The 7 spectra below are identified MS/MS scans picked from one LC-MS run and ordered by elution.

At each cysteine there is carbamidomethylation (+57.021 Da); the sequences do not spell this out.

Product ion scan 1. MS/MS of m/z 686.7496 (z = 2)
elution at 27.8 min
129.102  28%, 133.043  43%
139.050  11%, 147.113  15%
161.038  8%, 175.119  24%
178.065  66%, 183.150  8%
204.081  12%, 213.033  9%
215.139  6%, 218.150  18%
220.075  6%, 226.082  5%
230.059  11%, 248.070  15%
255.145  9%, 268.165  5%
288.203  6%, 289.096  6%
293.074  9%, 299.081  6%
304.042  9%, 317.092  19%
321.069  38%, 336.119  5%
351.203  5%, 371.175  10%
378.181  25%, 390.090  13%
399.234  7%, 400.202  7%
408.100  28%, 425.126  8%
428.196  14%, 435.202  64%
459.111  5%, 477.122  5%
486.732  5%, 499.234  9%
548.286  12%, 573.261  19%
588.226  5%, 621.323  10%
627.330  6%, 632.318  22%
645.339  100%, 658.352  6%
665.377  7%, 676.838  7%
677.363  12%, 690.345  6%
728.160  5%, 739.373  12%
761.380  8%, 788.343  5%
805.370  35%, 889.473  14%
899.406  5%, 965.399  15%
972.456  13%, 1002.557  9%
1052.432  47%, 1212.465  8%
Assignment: CCSCCPLGCAK (confidence 99%)
Peak labels: {"129.102": "y_1-H2O", "133.043": "a_1", "147.113": "y_1", "218.150": "y_2", "220.075": "int(CS-CO)", "230.059": "int(CS-H2O)", "248.070": "int(CS)", "268.165": "int(PLG)", "289.096": "int(GCA)", "293.074": "a_2", "321.069": "b_2", "371.175": "int(CPL)", "378.181": "y_3", "390.090": "b_3-H2O", "408.100": "b_3", "428.196": "int(CPLG)", "435.202": "y_4", "499.234": "int(PLGCA)", "548.286": "y_5", "645.339": "y_6", "728.160": "b_5", "788.343": "y_7-NH3", "805.370": "y_7", "965.399": "y_8", "1052.432": "y_9", "1212.465": "y_10"}

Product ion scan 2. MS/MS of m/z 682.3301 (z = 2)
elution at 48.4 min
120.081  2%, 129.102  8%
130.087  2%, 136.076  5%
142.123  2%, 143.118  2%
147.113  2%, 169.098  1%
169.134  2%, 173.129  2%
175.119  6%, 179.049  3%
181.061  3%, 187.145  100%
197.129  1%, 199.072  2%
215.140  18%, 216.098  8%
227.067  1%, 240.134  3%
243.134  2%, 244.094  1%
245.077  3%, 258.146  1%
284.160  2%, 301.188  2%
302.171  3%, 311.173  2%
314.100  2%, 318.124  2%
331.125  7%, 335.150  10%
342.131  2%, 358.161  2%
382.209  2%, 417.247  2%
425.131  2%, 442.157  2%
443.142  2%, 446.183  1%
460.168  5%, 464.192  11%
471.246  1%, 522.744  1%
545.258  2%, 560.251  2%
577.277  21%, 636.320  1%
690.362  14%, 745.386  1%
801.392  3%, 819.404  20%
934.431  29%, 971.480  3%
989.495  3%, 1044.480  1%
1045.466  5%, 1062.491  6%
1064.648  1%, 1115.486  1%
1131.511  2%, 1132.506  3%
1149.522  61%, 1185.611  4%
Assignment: TISQDEILERC (confidence 99%)
Peak labels: {"179.049": "y_1", "187.145": "a_2", "197.129": "b_2-H2O", "215.140": "b_2", "216.098": "int(SQ)", "227.067": "int(DE-H2O)", "243.134": "int(EI)", "244.094": "int(QD)", "245.077": "int(DE)", "284.160": "b_3-H2O", "302.171": "b_3", "318.124": "y_2-NH3", "331.125": "int(SQD)", "335.150": "y_2", "358.161": "int(DEI)", "446.183": "y_3-H2O", "460.168": "int(SQDE)", "464.192": "y_3", "471.246": "int(DEIL)", "522.744": "y_8-H2O++", "545.258": "b_5", "560.251": "y_4-NH3", "577.277": "y_4", "690.362": "y_5", "801.392": "y_6-H2O", "819.404": "y_6", "934.431": "y_7", "1044.480": "y_8-H2O", "1045.466": "y_8-NH3", "1062.491": "y_8", "1131.511": "y_9-H2O", "1132.506": "y_9-NH3", "1149.522": "y_9", "1185.611": "b_10"}

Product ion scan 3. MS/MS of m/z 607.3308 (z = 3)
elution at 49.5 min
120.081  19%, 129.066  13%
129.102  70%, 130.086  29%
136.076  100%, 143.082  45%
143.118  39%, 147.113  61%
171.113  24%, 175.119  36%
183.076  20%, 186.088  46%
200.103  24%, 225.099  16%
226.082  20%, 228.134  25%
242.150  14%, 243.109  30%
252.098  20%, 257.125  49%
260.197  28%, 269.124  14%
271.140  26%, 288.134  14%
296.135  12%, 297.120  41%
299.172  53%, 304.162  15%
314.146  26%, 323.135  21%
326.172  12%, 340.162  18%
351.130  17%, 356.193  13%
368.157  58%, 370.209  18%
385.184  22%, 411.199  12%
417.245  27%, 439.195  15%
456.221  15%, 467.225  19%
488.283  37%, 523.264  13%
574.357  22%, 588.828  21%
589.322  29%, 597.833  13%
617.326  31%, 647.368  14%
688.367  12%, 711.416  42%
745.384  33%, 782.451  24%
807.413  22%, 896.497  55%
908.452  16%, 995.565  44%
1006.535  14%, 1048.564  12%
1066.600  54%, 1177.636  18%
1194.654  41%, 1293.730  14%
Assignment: AAQNAAVQAVNAHSNILK (confidence 99%)
Peak labels: {"129.102": "y_1-H2O", "130.086": "y_1-NH3", "143.082": "b_2", "143.118": "int(AV-CO)", "147.113": "y_1", "171.113": "int(AV)", "186.088": "int(NA)", "200.103": "int(AQ)", "225.099": "int(HS)", "228.134": "int(VQ)", "242.150": "int(AAV)", "243.109": "int(QN)", "257.125": "int(NAA)", "260.197": "y_2", "271.140": "b_3", "296.135": "int(AHS)", "299.172": "int(AVQ)", "314.146": "int(AQN)", "356.193": "int(NAAV)", "368.157": "b_4-NH3", "370.209": "int(AAVQ)", "385.184": "b_4", "439.195": "b_5-NH3", "456.221": "b_5", "574.357": "y_5", "588.828": "y_11-H2O++", "589.322": "y_11-NH3++", "597.833": "y_11++", "647.368": "y_12++", "711.416": "y_6", "782.451": "y_7", "807.413": "b_9-H2O", "896.497": "y_8", "995.565": "y_9", "1066.600": "y_10", "1177.636": "y_11-NH3", "1194.654": "y_11", "1293.730": "y_12"}

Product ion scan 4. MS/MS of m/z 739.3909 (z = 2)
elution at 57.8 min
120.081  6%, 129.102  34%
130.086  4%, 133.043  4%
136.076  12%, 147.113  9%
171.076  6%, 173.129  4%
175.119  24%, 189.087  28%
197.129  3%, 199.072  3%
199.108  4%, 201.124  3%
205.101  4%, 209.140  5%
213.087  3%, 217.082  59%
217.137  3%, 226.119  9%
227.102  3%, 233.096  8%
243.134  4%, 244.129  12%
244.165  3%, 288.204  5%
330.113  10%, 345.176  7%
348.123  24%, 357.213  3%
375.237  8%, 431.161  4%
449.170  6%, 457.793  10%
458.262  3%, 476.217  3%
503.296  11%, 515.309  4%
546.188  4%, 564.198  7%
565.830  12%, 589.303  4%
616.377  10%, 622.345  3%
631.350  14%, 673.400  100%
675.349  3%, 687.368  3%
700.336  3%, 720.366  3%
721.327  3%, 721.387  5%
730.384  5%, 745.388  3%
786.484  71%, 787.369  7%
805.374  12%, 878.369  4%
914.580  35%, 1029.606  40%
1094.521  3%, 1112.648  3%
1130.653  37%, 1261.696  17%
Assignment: SEMTDKLGLQSLR (confidence 99%)
Peak labels: {"173.129": "int(SL-CO)", "175.119": "y_1", "189.087": "a_2", "199.072": "b_2-H2O", "201.124": "int(SL)", "205.101": "int(MT-CO)", "217.082": "b_2", "233.096": "int(MT)", "244.129": "int(DK)", "288.204": "y_2", "330.113": "b_3-H2O", "345.176": "int(TDK)", "348.123": "b_3", "357.213": "int(DKL)", "375.237": "y_3", "431.161": "b_4-H2O", "449.170": "b_4", "457.793": "y_8++", "458.262": "int(TDKL)", "476.217": "int(MTDK)", "503.296": "y_4", "515.309": "y_9++", "546.188": "b_5-H2O", "564.198": "b_5", "565.830": "y_10++", "616.377": "y_5", "622.345": "y_11-H2O++", "631.350": "y_11++", "673.400": "y_6", "730.384": "precursor-H2O++", "786.484": "y_7", "787.369": "b_7-H2O", "805.374": "b_7", "914.580": "y_8", "1029.606": "y_9", "1112.648": "y_10-H2O", "1130.653": "y_10", "1261.696": "y_11"}

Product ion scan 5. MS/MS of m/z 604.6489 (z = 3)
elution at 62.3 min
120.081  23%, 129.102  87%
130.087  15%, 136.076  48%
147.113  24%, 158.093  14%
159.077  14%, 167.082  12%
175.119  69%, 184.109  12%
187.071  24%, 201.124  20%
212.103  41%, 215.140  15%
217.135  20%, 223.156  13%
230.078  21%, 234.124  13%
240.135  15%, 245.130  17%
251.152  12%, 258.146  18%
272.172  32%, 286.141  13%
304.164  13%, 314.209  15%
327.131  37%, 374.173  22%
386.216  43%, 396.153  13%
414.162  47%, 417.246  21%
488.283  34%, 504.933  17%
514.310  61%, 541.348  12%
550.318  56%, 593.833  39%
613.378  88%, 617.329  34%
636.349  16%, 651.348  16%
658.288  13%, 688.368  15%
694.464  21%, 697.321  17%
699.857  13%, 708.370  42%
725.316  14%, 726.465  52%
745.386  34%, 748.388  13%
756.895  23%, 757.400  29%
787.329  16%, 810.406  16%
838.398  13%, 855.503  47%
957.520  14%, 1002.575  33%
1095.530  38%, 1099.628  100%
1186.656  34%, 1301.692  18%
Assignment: ADIPNDSPFQ(+0.98)IVKNPR (confidence 99%)
Peak labels: {"120.081": "F immonium", "158.093": "y_1-NH3", "159.077": "a_2", "175.119": "y_1", "184.109": "int(PN-CO)", "187.071": "b_2", "212.103": "int(PN)", "217.135": "int(PF-CO)", "230.078": "int(ND)", "245.130": "int(PF)", "272.172": "y_2", "327.131": "int(PND)", "374.173": "int(PFQ(+0.98))", "386.216": "y_3", "414.162": "int(PNDS)", "504.933": "y_13+++", "514.310": "y_4", "550.318": "y_9++", "593.833": "y_10++", "613.378": "y_5", "651.348": "y_11++", "658.288": "int(PNDSPF)", "699.857": "y_12-NH3++", "708.370": "y_12++", "726.465": "y_6", "748.388": "y_13-NH3++", "756.895": "y_13++", "757.400": "y_13++ isotope", "810.406": "b_15-H2O++", "855.503": "y_7", "1002.575": "y_8", "1099.628": "y_9", "1186.656": "y_10", "1301.692": "y_11"}

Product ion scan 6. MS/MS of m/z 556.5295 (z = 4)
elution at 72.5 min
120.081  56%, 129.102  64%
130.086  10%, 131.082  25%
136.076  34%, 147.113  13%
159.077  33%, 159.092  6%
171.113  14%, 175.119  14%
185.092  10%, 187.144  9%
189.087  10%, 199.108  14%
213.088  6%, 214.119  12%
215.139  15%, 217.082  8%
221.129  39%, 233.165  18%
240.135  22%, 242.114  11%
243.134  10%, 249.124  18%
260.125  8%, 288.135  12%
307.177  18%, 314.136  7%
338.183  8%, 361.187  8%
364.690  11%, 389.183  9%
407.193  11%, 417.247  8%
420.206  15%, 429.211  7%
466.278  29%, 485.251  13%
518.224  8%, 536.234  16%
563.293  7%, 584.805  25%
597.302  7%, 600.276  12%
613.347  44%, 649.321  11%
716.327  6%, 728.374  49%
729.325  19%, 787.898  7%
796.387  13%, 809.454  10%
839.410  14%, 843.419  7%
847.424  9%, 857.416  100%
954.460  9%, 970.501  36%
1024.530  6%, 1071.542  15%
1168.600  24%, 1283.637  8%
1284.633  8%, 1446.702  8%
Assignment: TGTFIEKYDPTIEDFYRK (confidence 98%)
Peak labels: {"120.081": "F immonium", "129.102": "y_1-H2O", "130.086": "y_1-NH3", "131.082": "a_2", "136.076": "Y immonium", "147.113": "y_1", "159.077": "b_2", "171.113": "int(PT-CO)", "185.092": "int(DP-CO)", "187.144": "int(TI-CO)", "199.108": "int(PT)", "213.088": "int(DP)", "215.139": "int(TI)", "221.129": "int(TF-CO)", "242.114": "b_3-H2O", "243.134": "int(IE)", "249.124": "int(TF)", "260.125": "b_3", "307.177": "y_4++", "314.136": "int(DPT)", "364.690": "y_5++", "389.183": "b_4-H2O", "407.193": "b_4", "420.206": "y_6-H2O++", "429.211": "y_6++", "466.278": "y_3", "536.234": "int(EKYD)", "584.805": "y_9++", "613.347": "y_4", "649.321": "b_6", "728.374": "y_5", "787.898": "y_12++", "839.410": "y_6-H2O", "843.419": "y_13-H2O++", "857.416": "y_6", "970.501": "y_7", "1071.542": "y_8", "1168.600": "y_9", "1283.637": "y_10", "1284.633": "y_10 isotope", "1446.702": "y_11"}

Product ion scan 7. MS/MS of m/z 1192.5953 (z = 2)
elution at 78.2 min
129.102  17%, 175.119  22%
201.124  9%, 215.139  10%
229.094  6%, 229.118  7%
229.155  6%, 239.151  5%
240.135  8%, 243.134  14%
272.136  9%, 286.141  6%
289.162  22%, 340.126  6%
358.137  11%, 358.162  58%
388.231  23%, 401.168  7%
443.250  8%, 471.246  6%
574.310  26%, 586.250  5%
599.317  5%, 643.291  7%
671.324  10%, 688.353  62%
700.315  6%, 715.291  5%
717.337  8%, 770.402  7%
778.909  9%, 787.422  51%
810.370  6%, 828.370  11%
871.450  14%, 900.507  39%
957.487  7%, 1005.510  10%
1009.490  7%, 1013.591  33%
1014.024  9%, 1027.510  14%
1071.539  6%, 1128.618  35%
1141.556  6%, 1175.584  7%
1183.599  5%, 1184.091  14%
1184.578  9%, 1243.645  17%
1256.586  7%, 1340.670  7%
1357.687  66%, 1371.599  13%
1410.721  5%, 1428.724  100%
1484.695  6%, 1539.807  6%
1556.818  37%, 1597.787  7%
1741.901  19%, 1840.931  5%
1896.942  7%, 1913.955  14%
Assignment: LEDLGDGQKANDDIIVNWVNR (confidence 99%)
Peak labels: {"175.119": "y_1", "201.124": "int(DL-CO)", "215.139": "a_2", "229.118": "int(DL)", "243.134": "b_2", "272.136": "y_2-NH3", "286.141": "int(DLG)", "289.162": "y_2", "358.137": "int(GDGQ)", "358.162": "b_3", "388.231": "y_3", "401.168": "int(DLGD)", "443.250": "a_4", "471.246": "b_4", "574.310": "y_4", "643.291": "b_6", "671.324": "y_5-NH3", "688.353": "y_5", "700.315": "b_7", "770.402": "y_6-NH3", "778.909": "y_13++", "787.422": "y_6", "810.370": "b_8-H2O", "828.370": "b_8", "871.450": "y_15++", "900.507": "y_7", "957.487": "y_17++", "1005.510": "y_18-NH3++", "1009.490": "b_10-H2O", "1013.591": "y_8", "1014.024": "y_18++", "1027.510": "b_10", "1071.539": "y_19++", "1128.618": "y_9", "1141.556": "b_11", "1183.599": "precursor-H2O++", "1184.091": "precursor-NH3++", "1243.645": "y_10", "1256.586": "b_12", "1340.670": "y_11-NH3", "1357.687": "y_11", "1371.599": "b_13", "1410.721": "y_12-H2O", "1428.724": "y_12", "1484.695": "b_14", "1539.807": "y_13-NH3", "1556.818": "y_13", "1597.787": "b_15", "1741.901": "y_15", "1896.942": "y_17-NH3", "1913.955": "y_17"}

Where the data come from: Species sampled: Homo sapiens. The sample: clinical group: histologically normal; time: fetal; material: liver; extract: basic reversed-phase peptide fractionation; method: basic reversed-phase fractionation, LTQ Orbitrap Elite; fraction: 08. Fragment ions were generated by HCD.